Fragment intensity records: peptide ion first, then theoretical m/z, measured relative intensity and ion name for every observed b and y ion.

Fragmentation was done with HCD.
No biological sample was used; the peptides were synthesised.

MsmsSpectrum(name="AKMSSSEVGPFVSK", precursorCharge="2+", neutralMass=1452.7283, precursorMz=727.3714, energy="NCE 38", mass_to_charge=[147.113,200.139,234.145,331.180,333.213,418.212,480.282,505.244,577.334,634.356,691.853,721.319,733.424,820.387,862.467,877.408,949.499,1036.531,1121.530,1123.563,1254.604], int=[30,86,71,36,34,7,6,6,52,100,3,6,33,6,9,11,16,22,3,33,31], label=["y1","b2","y2","b3","y3","b4","y4","b5","y5","y6","y13 2+","b7","y7","b8","y8","b9","y9","y10","b11","y11","y12"])

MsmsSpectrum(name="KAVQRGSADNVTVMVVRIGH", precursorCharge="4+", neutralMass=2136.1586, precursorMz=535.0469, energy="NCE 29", mass_to_charge=[156.077,213.098,291.180,326.182,340.714,406.234,409.886,455.768,457.246,482.283,514.268,563.802,581.352,604.668,612.848,614.326,646.683,661.370,663.860,670.361,670.362,680.420,729.380,811.461,910.529,1011.577], int=[100,5,1,3,4,14,3,6,6,4,24,34,16,4,17,21,3,7,15,11,11,15,5,23,10,3], label=["y1","y2","y5 2+","y3","y6 2+","y7 2+","b12 3+","y8 2+","b9 2+","y4","b10 2+","b11 2+","y5","b17 3+","y11 2+","b12 2+","y18 3+","b19 3+","b13 2+","y12 2+","y19 3+","y6","b14 2+","y7","y8","y9"])

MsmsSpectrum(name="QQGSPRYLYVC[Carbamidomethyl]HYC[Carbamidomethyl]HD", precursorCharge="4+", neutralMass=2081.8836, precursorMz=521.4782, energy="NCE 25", mass_to_charge=[134.045,257.124,271.104,366.132,385.145,431.134,446.147,495.681,529.227,561.578,577.213,590.589,594.198,609.596,633.755,652.282,654.332,715.287,731.257,891.287], int=[1,2,4,7,1,3,5,4,4,90,13,17,8,100,3,6,1,1,6,5], label=["y1","b2","y2","y5 2+","y8 3+","y3","y6 2+","y7 2+","y11 3+","y12 3+","y8 2+","y13 3+","y4","y14 3+","y9 2+","y15 3+","b6","y10 2+","y5","y6"])

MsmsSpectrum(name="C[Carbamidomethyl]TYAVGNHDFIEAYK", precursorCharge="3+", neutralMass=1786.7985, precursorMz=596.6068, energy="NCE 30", mass_to_charge=[147.113,262.086,310.176,381.213,425.149,496.186,510.256,511.751,568.772,595.254,597.283,623.340,646.817,682.336,763.867,770.408,814.391,885.435,1022.494,1136.537,1193.559,1292.627], int=[42,46,29,23,16,9,19,24,11,3,100,4,68,85,94,19,23,25,14,4,16,4], label=["y1","b2","y2","y3","b3","b4","y4","y8 2+","y9 2+","b5","y10 2+","y5","y11 2+","y12 2+","y13 2+","y6","y14 2+","y7","y8","y9","y10","y11"])

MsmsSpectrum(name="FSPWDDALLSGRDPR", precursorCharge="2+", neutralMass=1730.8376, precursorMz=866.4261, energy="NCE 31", mass_to_charge=[175.119,272.172,492.783,550.296,687.353,749.376,800.437,1099.585,1345.654,1460.680], int=[5,100,1,1,1,1,1,1,1,58], label=["y1","y2","y9 2+","y10 2+","y6","y13 2+","y7","y10","b12","b13"])